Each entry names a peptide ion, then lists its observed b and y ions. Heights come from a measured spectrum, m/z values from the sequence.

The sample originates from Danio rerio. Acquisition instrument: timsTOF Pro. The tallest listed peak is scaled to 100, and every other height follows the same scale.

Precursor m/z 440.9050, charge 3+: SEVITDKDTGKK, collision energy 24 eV
217.082(31) b2
316.150(44) b3
332.229(20) y3
338.703(34) y6^2
396.217(41) y7^2
429.234(13) b4
433.277(16) y4
444.719(16) b8^2
446.740(100) y8^2
503.282(74) y9^2
530.282(30) b5
548.304(38) y5
552.817(25) y10^2
617.338(40) y11^2
645.309(53) b6
676.399(41) y6
773.404(9) b7
791.426(17) y7
892.473(31) y8
989.479(20) b9
1005.557(12) y9

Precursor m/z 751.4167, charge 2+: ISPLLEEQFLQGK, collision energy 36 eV
204.134(82) y2
298.176(82) b3
332.193(73) y3
411.260(72) b4
445.277(54) y4
524.344(68) b5
592.345(100) y5
653.387(14) b6
720.404(72) y6
782.429(54) b7
849.446(25) y7
978.489(24) y8
1091.573(25) y9
1204.657(30) y10
1301.710(13) y11
1355.721(13) b12
1388.742(17) y12

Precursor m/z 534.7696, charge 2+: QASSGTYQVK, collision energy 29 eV
246.181(84) y2
374.240(26) y3
532.236(7) b6
537.303(40) y4
638.351(50) y5
695.299(7) b7
695.372(100) y6
782.404(58) y7
869.436(38) y8
922.427(7) b9
940.473(40) y9

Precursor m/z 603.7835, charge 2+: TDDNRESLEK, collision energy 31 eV
217.082(65) b2
476.271(45) y4
602.253(60) b5
731.295(100) b6
818.328(17) b7
875.458(33) y7
931.412(20) b8
990.485(35) y8
1060.454(60) b9
1105.512(33) y9